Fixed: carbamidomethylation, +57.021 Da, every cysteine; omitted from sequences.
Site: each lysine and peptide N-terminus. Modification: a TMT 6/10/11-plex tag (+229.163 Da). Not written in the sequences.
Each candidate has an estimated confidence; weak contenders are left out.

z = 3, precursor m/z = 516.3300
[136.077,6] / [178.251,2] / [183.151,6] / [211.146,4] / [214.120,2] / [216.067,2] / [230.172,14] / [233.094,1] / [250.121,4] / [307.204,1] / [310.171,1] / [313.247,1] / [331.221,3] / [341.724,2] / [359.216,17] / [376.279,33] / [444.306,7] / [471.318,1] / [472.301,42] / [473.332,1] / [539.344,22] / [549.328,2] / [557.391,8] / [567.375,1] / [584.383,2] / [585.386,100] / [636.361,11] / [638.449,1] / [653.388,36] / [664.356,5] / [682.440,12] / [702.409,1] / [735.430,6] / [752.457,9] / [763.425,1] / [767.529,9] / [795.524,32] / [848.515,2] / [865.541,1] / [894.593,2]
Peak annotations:
y1 +K	376.279
y2 +Y	539.344
y3 +N	653.388
y4 +V	752.457
y5 +L	865.541
b1 +E	359.216
b2 +L	472.301
b3 +L	585.386
b4 +P	682.440
b5 +L	795.524
b6 +V	894.593
y3-17	636.361
y4-17	735.430
y5-17	848.515
b3-18	567.375
a1	331.221
a2	444.306
a3	557.391
a5	767.529
int. LP-28	183.151
int. LP	211.146
int. VN	214.120
immonium Y	136.077
whole tag	230.172
Candidate: ELLPLVNYK (confidence 99%)
Modified residues: only the fixed ones
Molecular formula: C68[13C]8H125N13[15N]2O18
Error: +9.4 ppm
Protein: FAD:protein FMN transferase (Dhaf_1499, B8FP26)
Protein's organism: Desulfitobacterium hafniense
Neutral mass: 1545.968 Da
Order not shown by the fragments: none

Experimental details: The sample was sourced from Desulfitobacterium hafniense DCB-2. Sample conditions: strain: DCB-2; material: cells; extract: OFF-Gel peptide fraction; fraction: 06. Digested with trypsin. Measured on Orbitrap Fusion Lumos (HCD).